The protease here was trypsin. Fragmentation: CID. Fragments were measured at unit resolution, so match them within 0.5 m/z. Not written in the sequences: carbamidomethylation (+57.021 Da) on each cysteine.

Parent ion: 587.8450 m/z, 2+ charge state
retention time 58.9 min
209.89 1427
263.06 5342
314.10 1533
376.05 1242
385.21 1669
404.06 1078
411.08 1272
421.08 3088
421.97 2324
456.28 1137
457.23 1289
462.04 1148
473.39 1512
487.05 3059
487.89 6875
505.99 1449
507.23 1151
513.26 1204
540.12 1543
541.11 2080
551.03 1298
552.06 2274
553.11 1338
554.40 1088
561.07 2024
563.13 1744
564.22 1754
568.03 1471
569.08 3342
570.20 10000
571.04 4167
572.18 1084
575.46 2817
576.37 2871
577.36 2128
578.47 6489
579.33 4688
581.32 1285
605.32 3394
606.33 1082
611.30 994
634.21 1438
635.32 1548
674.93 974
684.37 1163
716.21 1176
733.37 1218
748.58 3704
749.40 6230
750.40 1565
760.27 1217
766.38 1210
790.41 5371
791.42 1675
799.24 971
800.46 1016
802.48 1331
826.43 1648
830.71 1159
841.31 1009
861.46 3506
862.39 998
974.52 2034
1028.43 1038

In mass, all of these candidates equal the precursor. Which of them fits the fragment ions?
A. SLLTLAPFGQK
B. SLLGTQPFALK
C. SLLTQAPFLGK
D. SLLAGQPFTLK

D (SLLAGQPFTLK). Matching the b and y ions to the spectrum gives 7 for A, 6 for B, 7 for C and 10 for D.

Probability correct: 99%
Ion assignments: 570.20 b6, 487.89 y9^2, 578.47 precursor-18^2, 790.41 y7, 571.04 b6 iso1, 861.46 y8, 605.32 y5, 974.52 y9, 791.42 y7 iso1, 385.21 b4, 314.10 b3, 733.37 y6, 606.33 y5 iso1, 862.39 y8 iso1